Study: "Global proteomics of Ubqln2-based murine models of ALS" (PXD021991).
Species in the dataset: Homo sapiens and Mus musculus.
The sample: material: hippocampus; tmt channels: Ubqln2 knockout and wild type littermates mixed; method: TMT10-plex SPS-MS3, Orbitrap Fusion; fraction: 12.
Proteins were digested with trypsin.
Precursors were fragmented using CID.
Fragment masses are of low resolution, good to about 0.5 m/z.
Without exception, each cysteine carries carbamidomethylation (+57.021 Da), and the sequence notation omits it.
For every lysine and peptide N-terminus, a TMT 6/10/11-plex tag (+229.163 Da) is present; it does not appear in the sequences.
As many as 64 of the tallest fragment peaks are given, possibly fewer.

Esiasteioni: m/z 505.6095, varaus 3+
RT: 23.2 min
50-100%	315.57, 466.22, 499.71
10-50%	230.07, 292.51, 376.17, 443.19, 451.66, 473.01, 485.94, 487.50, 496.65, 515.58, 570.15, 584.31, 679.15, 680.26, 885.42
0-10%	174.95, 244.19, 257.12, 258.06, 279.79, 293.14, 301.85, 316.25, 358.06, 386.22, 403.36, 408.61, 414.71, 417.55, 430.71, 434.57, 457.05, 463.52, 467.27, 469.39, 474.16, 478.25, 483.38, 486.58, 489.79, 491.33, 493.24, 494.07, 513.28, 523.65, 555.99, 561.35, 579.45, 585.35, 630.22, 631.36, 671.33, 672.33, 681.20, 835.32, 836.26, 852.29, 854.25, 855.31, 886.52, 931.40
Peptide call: REDWDAHK
Assignment confidence: firm, 99%
Next best: n/a
Elemental formula: C61[13C]8H105N17[15N]2O19; Error: +1.5 ppm; Explained intensity: 55%; Bond coverage: 5 of 7; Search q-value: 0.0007; Stretches of unproven order: E2-D3, W4-D5
What each peak is:
257.12 y2^2
315.57 b3^2
376.17 y1
386.22 b1
443.19 y5^2
466.22 b5^2
487.50 a2
499.71 prec-H2O^3
513.28 y2
570.15 b7^2
584.31 y3
585.35 y3 M+1
630.22 b3
631.36 b3 M+1
885.42 y5
886.52 y5 M+1
931.40 b5